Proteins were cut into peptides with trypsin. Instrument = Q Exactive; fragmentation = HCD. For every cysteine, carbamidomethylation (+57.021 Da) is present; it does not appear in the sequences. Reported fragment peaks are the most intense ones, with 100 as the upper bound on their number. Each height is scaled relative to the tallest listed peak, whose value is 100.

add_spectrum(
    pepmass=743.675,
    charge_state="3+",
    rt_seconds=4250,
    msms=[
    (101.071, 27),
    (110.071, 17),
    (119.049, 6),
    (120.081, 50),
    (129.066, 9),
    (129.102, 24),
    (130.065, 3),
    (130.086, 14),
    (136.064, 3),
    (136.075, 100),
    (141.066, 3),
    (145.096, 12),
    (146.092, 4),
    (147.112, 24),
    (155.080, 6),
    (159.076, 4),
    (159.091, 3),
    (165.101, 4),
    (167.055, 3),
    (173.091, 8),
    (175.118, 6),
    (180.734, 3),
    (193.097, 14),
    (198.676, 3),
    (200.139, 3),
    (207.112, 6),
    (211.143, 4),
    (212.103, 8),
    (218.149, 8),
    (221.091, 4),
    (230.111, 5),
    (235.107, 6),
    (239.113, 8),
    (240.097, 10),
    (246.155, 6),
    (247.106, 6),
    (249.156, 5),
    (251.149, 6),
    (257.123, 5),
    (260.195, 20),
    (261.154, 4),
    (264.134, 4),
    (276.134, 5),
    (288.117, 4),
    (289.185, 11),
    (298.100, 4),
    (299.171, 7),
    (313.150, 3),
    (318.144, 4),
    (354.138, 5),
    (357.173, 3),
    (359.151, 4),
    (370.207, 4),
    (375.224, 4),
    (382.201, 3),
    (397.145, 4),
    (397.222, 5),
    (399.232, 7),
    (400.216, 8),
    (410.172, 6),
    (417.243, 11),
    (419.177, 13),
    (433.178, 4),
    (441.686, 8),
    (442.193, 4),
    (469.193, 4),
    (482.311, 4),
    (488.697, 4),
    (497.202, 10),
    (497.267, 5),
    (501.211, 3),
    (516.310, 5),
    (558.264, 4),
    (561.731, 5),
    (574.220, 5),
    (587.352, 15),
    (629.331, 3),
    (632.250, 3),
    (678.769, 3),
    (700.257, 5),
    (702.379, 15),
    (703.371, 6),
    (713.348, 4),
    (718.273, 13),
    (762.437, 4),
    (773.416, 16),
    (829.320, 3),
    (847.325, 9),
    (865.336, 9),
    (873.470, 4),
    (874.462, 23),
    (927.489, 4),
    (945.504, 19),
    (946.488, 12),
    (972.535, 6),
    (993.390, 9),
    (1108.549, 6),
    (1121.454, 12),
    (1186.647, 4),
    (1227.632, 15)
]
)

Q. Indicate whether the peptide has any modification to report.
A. Modifications to report: none.

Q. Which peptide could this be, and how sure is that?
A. GYTHDGSFQQYATADAVQAAK
Confidence: firm

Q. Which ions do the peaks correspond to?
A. 136.08 -> imm(Y); 120.08 -> imm(F); 101.07 -> imm(Q); 129.10 -> y1-H2O; 147.11 -> y1; 874.46 -> y9; 945.50 -> y10; 110.07 -> imm(H); 773.42 -> y8; 702.38 -> y7; 587.35 -> y6; 130.09 -> y1-NH3; 193.10 -> a2; 718.27 -> b7; 1121.45 -> b10; 145.10 -> y3 2+; 417.24 -> y4; 289.19 -> y3; 497.20 -> b9 2+; 993.39 -> b9; 847.33 -> b8-H2O; 865.34 -> b8; 173.09 -> AT internal; 218.15 -> y2; 239.11 -> TH internal; 400.22 -> y4-NH3; 299.17 -> AVQ internal; 399.23 -> y4-H2O; 235.11 -> SF internal; 207.11 -> SF-CO internal; 155.08 -> AT-H2O internal; 1108.55 -> y11; 700.26 -> b7-H2O; 574.22 -> b5; 257.12 -> QQ internal; 276.13 -> FQ internal; 516.31 -> y5; 354.14 -> THD internal; 433.18 -> b8 2+; 370.21 -> AVQA internal; 288.12 -> TAD internal; 397.15 -> HDGS internal; 927.49 -> y10-H2O; 221.09 -> b2; 359.15 -> ATAD internal; 488.70 -> b9-NH3 2+; 200.14 -> y2-H2O; 357.17 -> ADAV internal